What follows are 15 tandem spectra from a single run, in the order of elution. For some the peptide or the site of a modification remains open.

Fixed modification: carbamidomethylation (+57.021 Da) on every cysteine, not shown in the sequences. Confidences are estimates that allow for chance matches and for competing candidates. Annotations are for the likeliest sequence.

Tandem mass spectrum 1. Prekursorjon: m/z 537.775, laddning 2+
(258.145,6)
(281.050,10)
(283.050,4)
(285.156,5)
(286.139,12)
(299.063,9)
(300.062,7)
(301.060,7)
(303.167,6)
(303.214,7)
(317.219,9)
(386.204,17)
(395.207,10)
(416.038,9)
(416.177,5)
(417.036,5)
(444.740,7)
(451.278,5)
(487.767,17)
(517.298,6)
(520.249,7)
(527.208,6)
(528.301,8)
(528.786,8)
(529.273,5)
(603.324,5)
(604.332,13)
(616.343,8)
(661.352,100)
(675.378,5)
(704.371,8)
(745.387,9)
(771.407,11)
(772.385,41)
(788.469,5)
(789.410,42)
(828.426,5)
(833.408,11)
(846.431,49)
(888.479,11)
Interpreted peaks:
* 258.145 = a3+
* 285.156 = VQG internal
* 286.139 = b3+
* 317.219 = y3+
* 386.204 = y8-H2O++
* 395.207 = y8++
* 444.740 = y9++
* 517.298 = y5+
* 604.332 = y6+
* 661.352 = y7+
* 771.407 = y8-H2O+
* 772.385 = y8-NH3+
* 789.410 = y8+
* 888.479 = y9+
Best match: ADVQGSAEAVK
Confidence: 99%
Molecular formula: C44H75N13O18 | Share of listed intensity explained: 56% | Backbone bonds with an ion: 6 of 10 | Measured neutral mass: 1073.535 Da

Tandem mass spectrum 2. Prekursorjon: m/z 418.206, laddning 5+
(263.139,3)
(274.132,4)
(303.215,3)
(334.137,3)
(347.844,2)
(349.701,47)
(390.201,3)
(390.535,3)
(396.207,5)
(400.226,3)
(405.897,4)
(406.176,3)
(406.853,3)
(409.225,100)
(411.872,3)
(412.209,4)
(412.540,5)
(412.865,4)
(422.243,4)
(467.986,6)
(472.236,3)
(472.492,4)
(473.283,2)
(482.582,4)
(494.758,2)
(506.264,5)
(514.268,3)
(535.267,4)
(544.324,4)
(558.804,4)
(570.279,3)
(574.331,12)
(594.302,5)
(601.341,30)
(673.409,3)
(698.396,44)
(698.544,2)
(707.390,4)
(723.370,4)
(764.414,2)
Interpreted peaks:
* 405.897 = y11+++
* 482.582 = y13+++
* 494.758 = y9++
* 506.264 = y14+++
* 535.267 = y15+++
* 558.804 = y10++
* 723.370 = y13++
* 764.414 = y7+
Best match: SNPNASADDVKSHAESTTKK
Confidence: 90%
Molecular formula: C84H139N27O35 | Share of listed intensity explained: 8% | Backbone bonds with an ion: 7 of 19 | Measured neutral mass: 2085.994 Da
Likely co-fragmented peptide: HPGAIGQR, charge 2, m/z 418.23; its peaks: y4+ 473.283, y5+ 544.324, y6+ 601.341, y7+ 698.396

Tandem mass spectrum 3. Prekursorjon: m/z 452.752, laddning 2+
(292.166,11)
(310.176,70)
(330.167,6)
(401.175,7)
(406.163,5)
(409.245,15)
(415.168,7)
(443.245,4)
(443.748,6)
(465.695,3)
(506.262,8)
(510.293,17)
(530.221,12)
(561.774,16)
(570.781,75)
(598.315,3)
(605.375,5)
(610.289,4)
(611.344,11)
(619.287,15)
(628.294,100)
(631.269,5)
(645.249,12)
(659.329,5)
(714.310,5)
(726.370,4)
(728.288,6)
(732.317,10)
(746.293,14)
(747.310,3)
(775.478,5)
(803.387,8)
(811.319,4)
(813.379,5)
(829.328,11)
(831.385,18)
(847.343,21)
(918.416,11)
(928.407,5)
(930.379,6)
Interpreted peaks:
* 330.167 = b6++
* 443.748 = p-H2O++
* 659.329 = b6+
Best match: HAVVHDVK
Confidence: 60%
Measured neutral mass: 903.489 Da
Likely co-fragmented peptide: TDEREDTTVYK, charge 3, m/z 452.88; its peaks: y2+ 310.176, y3+ 409.245, y4+ 510.293, y5+ 611.344, b5+ 631.269, y6+ 726.370, b6+ 746.293, b7+ 847.343

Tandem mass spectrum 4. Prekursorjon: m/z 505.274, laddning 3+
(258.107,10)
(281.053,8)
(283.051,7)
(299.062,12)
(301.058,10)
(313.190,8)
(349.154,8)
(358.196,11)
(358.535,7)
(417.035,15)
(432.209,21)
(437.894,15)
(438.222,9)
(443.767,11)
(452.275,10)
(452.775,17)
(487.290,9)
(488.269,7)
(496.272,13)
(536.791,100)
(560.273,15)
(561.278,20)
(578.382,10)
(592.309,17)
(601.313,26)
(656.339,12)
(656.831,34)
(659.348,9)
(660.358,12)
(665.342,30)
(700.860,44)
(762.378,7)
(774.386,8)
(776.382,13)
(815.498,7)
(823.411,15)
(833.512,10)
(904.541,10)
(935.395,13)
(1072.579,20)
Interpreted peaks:
* 258.107 = QE internal
* 313.190 = b3+
* 488.269 = y10++
* 536.791 = y11++
* 592.309 = y12-H2O++
* 601.313 = y12++
* 656.339 = y13-H2O++
* 656.831 = y13-NH3++
* 665.342 = y13++
* 700.860 = y14++
* 1072.579 = y11+
Best match: LAQEPSSRPSVSAGK
Confidence: 90%
Molecular formula: C63H108N20O23 | Share of listed intensity explained: 48% | Backbone bonds with an ion: 5 of 14 | Measured neutral mass: 1512.800 Da

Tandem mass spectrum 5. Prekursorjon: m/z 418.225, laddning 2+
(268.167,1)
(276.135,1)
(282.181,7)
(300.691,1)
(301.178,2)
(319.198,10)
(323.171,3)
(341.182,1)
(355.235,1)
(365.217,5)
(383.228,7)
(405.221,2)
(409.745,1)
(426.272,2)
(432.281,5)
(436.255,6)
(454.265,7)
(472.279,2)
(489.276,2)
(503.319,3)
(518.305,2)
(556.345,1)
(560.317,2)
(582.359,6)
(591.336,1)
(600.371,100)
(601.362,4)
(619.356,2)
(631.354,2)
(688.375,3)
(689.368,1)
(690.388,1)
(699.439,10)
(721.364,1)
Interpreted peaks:
* 276.135 = b3+
* 489.276 = y5+
* 560.317 = y6+
* 631.354 = y7+
* 688.375 = y8+
Best match: FGAASGVAR
Confidence: 90%
Molecular formula: C36H58N12O11 | Share of listed intensity explained: 5% | Backbone bonds with an ion: 4 of 8 | Measured neutral mass: 834.435 Da
Likely co-fragmented peptide: HVPALTAK, charge 2, m/z 418.75; its peaks: y3+ 319.198, y4+ 432.281, y5+ 503.319, y6+ 600.371, b6+ 619.356, y7+ 699.439

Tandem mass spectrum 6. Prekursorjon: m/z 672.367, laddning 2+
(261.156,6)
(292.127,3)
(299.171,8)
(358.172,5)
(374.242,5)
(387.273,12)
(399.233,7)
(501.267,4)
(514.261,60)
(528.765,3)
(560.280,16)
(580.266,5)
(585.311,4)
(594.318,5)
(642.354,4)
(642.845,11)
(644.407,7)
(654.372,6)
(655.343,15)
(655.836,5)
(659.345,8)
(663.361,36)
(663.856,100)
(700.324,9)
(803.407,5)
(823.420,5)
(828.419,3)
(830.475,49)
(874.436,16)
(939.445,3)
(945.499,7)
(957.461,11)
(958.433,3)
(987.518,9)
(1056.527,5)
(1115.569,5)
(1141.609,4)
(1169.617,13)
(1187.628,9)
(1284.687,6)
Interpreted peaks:
* 387.273 = y3+
* 399.233 = b3+
* 514.261 = b4+
* 528.765 = b9++
* 585.311 = b10++
* 594.318 = y10++
* 644.407 = y5+
* 663.361 = p-H2O++
* 663.856 = p-NH3++
* 700.324 = b6+
* 828.419 = b7+
* 830.475 = y7+
* 939.445 = b8-H2O+
* 945.499 = y8+
* 957.461 = b8+
* 1056.527 = b9+
* 1169.617 = b10+
* 1187.628 = y10+
Best match: RIEDGEKEVLR
Confidence: 99%
Molecular formula: C56H98N18O20 | Share of listed intensity explained: 69% | Backbone bonds with an ion: 8 of 10 | Measured neutral mass: 1342.719 Da

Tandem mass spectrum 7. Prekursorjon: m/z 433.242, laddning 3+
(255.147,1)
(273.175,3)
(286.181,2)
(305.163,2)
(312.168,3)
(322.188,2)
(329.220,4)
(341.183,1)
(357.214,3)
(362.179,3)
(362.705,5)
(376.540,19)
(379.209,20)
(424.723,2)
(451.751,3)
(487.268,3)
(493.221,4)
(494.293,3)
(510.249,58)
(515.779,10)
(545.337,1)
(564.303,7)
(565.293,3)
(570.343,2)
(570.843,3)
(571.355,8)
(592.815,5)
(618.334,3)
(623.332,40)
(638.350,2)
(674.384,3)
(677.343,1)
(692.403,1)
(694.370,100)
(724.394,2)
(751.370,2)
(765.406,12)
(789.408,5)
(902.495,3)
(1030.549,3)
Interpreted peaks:
* 273.175 = y4++
* 376.540 = y10+++
* 451.751 = y7++
* 487.268 = y8++
* 515.779 = y9++
* 545.337 = y4+
* 564.303 = y10++
* 592.815 = y11++
* 674.384 = y5+
* 789.408 = y6+
* 902.495 = y7+
* 1030.549 = y9+
Best match: LGPGALDELKER
Confidence: 90%
Molecular formula: C56H96N16O19 | Share of listed intensity explained: 18% | Backbone bonds with an ion: 8 of 11 | Measured neutral mass: 1296.704 Da
Likely co-fragmented peptide: TAAIMGFR, charge 2, m/z 433.73; its peaks: y2+ 322.188, b4+ 357.214, y3+ 379.209, y4+ 510.249, y5+ 623.332, y6+ 694.370, y7+ 765.406

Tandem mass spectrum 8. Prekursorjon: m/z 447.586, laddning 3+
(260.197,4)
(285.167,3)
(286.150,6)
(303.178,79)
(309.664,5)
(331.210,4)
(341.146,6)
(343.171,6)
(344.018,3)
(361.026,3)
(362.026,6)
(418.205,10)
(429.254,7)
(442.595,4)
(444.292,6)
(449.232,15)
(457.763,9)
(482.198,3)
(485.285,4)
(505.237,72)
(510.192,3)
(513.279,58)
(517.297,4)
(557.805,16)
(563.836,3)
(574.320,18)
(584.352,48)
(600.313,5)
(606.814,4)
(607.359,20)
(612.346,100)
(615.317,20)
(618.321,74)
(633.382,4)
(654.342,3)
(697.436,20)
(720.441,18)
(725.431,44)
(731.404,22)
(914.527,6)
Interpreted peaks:
* 260.197 = y2+
* 517.297 = y5+
* 574.320 = y6+
* 612.346 = y13-H2O++
* 654.342 = b7+
Best match: VLTPGGELGGAELK
Confidence: 90%
Molecular formula: C59H101N15O20 | Share of listed intensity explained: 17% | Backbone bonds with an ion: 4 of 13 | Measured neutral mass: 1339.736 Da
Likely co-fragmented peptide: LDAEGHLYLVGR, charge 3, m/z 448.24; its peaks: y3+ 331.210, y4+ 444.292, y5+ 607.359, y6+ 720.441, y8+ 914.527

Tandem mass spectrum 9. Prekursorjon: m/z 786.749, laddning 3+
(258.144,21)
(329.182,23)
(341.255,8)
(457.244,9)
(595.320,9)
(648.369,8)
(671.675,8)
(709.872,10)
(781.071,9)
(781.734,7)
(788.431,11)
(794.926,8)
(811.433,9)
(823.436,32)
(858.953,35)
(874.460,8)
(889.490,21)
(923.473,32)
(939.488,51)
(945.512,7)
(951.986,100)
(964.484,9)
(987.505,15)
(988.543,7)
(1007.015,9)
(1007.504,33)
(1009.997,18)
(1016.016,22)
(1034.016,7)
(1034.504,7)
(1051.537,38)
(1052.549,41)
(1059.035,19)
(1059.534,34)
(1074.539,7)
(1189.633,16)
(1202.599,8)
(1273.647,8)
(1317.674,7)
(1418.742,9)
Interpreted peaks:
* 341.255 = b3+
* 781.071 = p-NH3+++
* 874.460 = y8+
* 923.473 = y18++
* 945.512 = y9+
* 1059.035 = y21++
* 1059.534 = y21++ M+1
* 1074.539 = y10+
* 1202.599 = y12+
* 1273.647 = y13+
Best match: LKVGDTIQVMAGAEASEKNPATK
Confidence: 90%
Molecular formula: C100H172N28O35S | Share of listed intensity explained: 19% | Backbone bonds with an ion: 8 of 22 | Measured neutral mass: 2357.225 Da

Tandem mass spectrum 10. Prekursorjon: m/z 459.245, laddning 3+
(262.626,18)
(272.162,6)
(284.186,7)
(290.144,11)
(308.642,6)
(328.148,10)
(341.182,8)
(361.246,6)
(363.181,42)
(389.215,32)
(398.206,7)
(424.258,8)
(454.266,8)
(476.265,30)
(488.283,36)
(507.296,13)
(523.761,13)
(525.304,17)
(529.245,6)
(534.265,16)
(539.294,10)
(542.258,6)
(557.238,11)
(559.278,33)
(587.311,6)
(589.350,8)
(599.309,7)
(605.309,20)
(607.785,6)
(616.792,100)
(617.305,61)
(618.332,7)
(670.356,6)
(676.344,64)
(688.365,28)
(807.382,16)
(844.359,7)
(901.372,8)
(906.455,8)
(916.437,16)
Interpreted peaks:
* 290.144 = y2+
* 341.182 = b4+
* 389.215 = y3+
* 424.258 = PAALA internal
* 454.266 = b5+
* 488.283 = y4+
* 507.296 = b6-H2O+
* 525.304 = b6+
* 599.309 = y5-H2O+
* 670.356 = b7-H2O+
* 688.365 = b7+
Best match: TPAALAYAEVVDR
Confidence: 99%
Molecular formula: C61H98N16O20 | Share of listed intensity explained: 24% | Backbone bonds with an ion: 7 of 12 | Measured neutral mass: 1374.713 Da

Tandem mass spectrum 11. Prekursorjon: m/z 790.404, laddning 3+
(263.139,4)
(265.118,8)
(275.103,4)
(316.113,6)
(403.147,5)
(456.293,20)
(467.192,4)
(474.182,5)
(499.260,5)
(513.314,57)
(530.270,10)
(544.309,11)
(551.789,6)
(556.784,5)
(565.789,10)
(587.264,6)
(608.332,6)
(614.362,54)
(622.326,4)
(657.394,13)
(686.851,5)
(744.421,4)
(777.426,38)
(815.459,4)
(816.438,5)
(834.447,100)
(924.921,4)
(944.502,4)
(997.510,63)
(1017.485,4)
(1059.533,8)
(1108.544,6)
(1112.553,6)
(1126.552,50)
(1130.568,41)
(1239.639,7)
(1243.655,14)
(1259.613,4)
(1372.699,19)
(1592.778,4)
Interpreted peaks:
* 265.118 = YT internal
* 316.113 = AED internal
* 403.147 = SAED internal
* 456.293 = y4+
* 499.260 = y9++
* 513.314 = y5+
* 530.270 = b11++
* 544.309 = b6+
* 556.784 = b12-H2O++
* 565.789 = b12++
* 614.362 = y6+
* 622.326 = b13++
* 657.394 = b7+
* 686.851 = b14++
* 744.421 = b8+
* 777.426 = y7+
* 815.459 = b9+
* 816.438 = y8-H2O+
* 834.447 = y8+
* 944.502 = b10+
* 997.510 = y9+
* 1059.533 = b11+
* 1108.544 = y10-H2O+
* 1112.553 = b12-H2O+
* 1126.552 = y10+
* 1130.568 = b12+
* 1239.639 = y11+
* 1243.655 = b13+
* 1372.699 = b14+
* 1592.778 = b16+
Best match: TKGTGVISAEDAIEYGYTGPALR
Confidence: 99%
Molecular formula: C104H165N27O36 | Share of listed intensity explained: 93% | Backbone bonds with an ion: 14 of 22 | Measured neutral mass: 2368.190 Da

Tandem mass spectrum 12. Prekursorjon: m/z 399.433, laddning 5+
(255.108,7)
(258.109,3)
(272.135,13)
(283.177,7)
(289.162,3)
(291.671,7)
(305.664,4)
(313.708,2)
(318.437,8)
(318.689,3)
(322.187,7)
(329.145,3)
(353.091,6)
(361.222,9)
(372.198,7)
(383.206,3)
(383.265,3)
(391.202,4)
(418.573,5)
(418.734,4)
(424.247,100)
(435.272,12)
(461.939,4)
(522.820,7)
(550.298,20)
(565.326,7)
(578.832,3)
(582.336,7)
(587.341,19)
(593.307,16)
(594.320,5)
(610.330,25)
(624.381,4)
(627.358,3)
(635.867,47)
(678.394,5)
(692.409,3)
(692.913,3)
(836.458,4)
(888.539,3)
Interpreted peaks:
* 255.108 = b2-NH3+
* 272.135 = b2+
* 322.187 = y2+
* 372.198 = a3+
* 383.206 = PER internal
* 424.247 = y10+++
* 435.272 = y3+
* 461.939 = y11+++
* 522.820 = y8++
* 550.298 = y4+
* 578.832 = y9-NH3++
* 582.336 = a5+
* 587.341 = y9++
* 593.307 = b5-NH3+
* 610.330 = b5+
* 627.358 = y10-NH3++
* 635.867 = y10++
* 678.394 = y5+
* 692.409 = y11++
* 692.913 = y11++ M+1
Best match: DRQPLIPERPIKDIFR
Confidence: 99%
Molecular formula: C90H149N27O24 | Share of listed intensity explained: 77% | Backbone bonds with an ion: 9 of 15 | Measured neutral mass: 1992.129 Da

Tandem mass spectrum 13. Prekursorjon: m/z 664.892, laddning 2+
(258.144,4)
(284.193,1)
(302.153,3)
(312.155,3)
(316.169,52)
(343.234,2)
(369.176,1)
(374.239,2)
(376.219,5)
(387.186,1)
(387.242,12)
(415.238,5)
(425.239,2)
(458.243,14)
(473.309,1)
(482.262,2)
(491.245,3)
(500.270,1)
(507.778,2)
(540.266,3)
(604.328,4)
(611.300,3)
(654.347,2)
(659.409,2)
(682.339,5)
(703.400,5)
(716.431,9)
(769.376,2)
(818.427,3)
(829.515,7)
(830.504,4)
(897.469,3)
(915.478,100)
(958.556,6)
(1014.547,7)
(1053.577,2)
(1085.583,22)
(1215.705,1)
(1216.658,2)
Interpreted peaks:
* 258.144 = b3+
* 374.239 = y4+
* 473.309 = y5+
* 482.262 = b5-H2O+
* 500.270 = b5+
* 659.409 = y7+
* 716.431 = y8+
* 829.515 = y9+
* 958.556 = y10+
* 1215.705 = y13+
Best match: LGSLELGSVVGAVK
Confidence: 90%
Molecular formula: C59H105N15O19 | Share of listed intensity explained: 12% | Backbone bonds with an ion: 8 of 13 | Measured neutral mass: 1327.769 Da
Likely co-fragmented peptide: LMAVPDVLDAASK, charge 2, m/z 665.36; its peaks: b3+ 316.169, y4+ 376.219, b4+ 415.238, y5+ 491.245, y6+ 604.328, y7+ 703.400, y8+ 818.427, y9+ 915.478, y10+ 1014.547, y11+ 1085.583

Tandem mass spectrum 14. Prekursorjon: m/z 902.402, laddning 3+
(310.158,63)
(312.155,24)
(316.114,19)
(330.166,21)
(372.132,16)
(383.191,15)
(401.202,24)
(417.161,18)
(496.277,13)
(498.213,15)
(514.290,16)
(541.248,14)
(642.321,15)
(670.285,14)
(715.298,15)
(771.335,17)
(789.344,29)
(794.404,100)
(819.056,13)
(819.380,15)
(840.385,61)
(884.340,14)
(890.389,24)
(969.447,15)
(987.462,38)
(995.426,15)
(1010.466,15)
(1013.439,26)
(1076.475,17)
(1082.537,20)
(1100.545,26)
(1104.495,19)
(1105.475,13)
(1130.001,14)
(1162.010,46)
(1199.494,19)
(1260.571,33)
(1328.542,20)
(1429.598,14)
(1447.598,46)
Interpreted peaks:
* 383.191 = b4+
* 498.213 = b5+
* 884.340 = y7+
* 995.426 = y8-NH3+
* 1010.466 = y17++
* 1104.495 = b21++
* 1130.001 = y20-CH4SO++
* 1162.010 = y20++
Best match: GEPVDGMDVLAM[Oxidation]YEAVKDAAEYCR
Confidence: 55%
Measured neutral mass: 2704.184 Da

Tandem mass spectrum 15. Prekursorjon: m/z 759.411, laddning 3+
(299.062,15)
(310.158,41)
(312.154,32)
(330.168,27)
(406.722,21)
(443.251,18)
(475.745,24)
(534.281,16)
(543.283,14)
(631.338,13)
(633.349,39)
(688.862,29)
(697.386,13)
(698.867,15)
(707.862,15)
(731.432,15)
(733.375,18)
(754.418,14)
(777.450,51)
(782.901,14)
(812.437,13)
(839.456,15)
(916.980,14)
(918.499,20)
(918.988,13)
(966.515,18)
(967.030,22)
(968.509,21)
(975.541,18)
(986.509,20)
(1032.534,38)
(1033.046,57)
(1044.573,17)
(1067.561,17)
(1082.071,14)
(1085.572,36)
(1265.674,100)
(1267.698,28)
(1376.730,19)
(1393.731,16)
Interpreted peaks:
* 733.375 = y12++
* 782.901 = y13++
* 839.456 = y14++
* 918.499 = b17-H2O++
* 918.988 = b17-NH3++
* 1032.534 = y18++
* 1082.071 = y19++
Best match: IVGDTILVLMNAHHEPITFR
Confidence: 90%
Molecular formula: C103H166N28O28S | Share of listed intensity explained: 14% | Backbone bonds with an ion: 5 of 19 | Measured neutral mass: 2275.211 Da

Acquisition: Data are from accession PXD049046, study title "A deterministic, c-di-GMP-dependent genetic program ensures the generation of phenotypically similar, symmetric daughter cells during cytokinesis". This sample is of Myxococcus xanthus origin. Experimental condition: material: cells; treatment: biotin 100 µM and cephalexin 35 µg/ml; time: 4 h; medium: 1% CTT liquid medium; extract: streptavidin enrichment of biotinylated proteins, on-bead tryptic digest. Proteins were subjected to digestion with trypsin. Fragmentation: HCD; instrument: Orbitrap Exploris 480.